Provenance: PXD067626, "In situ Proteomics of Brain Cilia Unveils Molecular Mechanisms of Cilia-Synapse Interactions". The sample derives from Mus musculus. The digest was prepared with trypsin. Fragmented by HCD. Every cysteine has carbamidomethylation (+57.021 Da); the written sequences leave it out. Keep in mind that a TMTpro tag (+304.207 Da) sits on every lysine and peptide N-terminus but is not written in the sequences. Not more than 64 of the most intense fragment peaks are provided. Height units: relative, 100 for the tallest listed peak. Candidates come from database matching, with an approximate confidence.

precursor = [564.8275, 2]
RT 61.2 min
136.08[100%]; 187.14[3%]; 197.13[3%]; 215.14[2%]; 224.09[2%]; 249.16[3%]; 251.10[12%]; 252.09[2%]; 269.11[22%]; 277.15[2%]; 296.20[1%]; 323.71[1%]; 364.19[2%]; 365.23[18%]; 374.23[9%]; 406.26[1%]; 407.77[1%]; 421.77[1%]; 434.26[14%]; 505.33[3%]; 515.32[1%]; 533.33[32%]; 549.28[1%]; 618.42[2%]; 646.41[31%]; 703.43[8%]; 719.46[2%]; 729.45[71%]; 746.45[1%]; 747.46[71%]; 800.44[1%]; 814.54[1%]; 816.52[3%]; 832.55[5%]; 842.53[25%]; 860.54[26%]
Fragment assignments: y2 at 269.11; b1 at 434.26; b2 at 533.33; b3 at 646.41; b4 at 747.46; b5 at 860.54; y2-H2O at 251.10; y3-H2O at 364.19; b2-H2O at 515.32; b4-H2O at 729.45; b5-H2O at 842.53; a1 at 406.26; a2 at 505.33; a3 at 618.42; a4 at 719.46; a5 at 832.55; internal IT-CO at 187.14; internal IT-H2O at 197.13; internal IT at 215.14; internal IY-CO at 249.16; internal IY at 277.15; Y immonium at 136.08
First choice: EVITIYS
Match probability: 0.95
Modifications: only the fixed ones | Formula: C46[13C]7H86N8[15N]2O16 | Calculated monoisotopic mass: 1127.6399 Da | Mass error: +0.5 ppm | Intensity explained: 90% | Observed mass: 1127.640 Da | Residues whose order the peaks leave open: Y6-S7